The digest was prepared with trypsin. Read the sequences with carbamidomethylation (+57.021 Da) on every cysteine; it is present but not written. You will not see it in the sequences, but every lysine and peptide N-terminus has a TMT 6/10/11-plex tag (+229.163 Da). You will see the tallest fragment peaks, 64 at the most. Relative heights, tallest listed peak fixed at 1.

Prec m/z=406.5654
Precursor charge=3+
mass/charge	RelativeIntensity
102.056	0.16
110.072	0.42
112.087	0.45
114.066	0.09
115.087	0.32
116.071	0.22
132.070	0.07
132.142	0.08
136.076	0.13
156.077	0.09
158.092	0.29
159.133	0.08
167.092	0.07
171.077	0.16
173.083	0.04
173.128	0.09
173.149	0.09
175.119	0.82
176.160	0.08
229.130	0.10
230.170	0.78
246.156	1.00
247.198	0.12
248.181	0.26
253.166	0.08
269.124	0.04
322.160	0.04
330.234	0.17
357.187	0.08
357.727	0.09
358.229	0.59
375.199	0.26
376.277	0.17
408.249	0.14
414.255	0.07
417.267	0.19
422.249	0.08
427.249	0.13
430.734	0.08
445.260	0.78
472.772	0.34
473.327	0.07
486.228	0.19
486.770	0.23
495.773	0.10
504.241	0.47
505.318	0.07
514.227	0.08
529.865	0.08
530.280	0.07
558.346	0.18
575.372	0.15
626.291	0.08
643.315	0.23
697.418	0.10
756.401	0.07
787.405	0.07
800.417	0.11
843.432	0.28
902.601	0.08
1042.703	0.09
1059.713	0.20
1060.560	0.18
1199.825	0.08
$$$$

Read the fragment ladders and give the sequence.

Precursor: m/z 406.5654; charge: 3+; neutral mass: 1216.674 Da.

y series (read from the C-terminus; start 19.018, water plus a proton):
y1 175.119: +156.101 = R
y2 246.156: +71.037 = A
y3 375.199: +129.043 = E
y4 504.241: +129.042 = E
Difference between MH+ and the last y ion: 713.44 = unidentified residues

The b ions, taken from the N-terminus, build up from a proton (1.007):
b1 358.229: +357.222 = Q with the terminal +229.16
b2 445.260: +87.031 = S
b3 558.346: +113.086 = L/I

b 558.346 plus y 504.241 differs from the neutral mass plus two protons by 156.10 = R

QSLREEAR, calculated mass 1216.673 Da, is the peptide that was matched. Note that the steps do not separate L from I.

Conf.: 0.99
Identified fragments: 102.056 (imm. E); 112.087 (imm. R-NH3); 158.092 (y1-NH3); 175.119 (y1); 229.130 (y2-NH3); 230.170 (whole tag); 246.156 (y2); 322.160 (y5-NH3(2+)); 330.234 (a1); 357.187 (y3-H2O); 357.727 (b4(2+)); 358.229 (b1); 375.199 (y3); 417.267 (a2); 422.249 (b5(2+)); 427.249 (b2-H2O); 430.734 (y7(2+)); 445.260 (b2); 486.228 (y4-H2O); 486.770 (b6(2+)); 504.241 (y4); 558.346 (b3); 643.315 (y5-NH3); 697.418 (b4-NH3); 756.401 (y6-NH3); 843.432 (y7-NH3)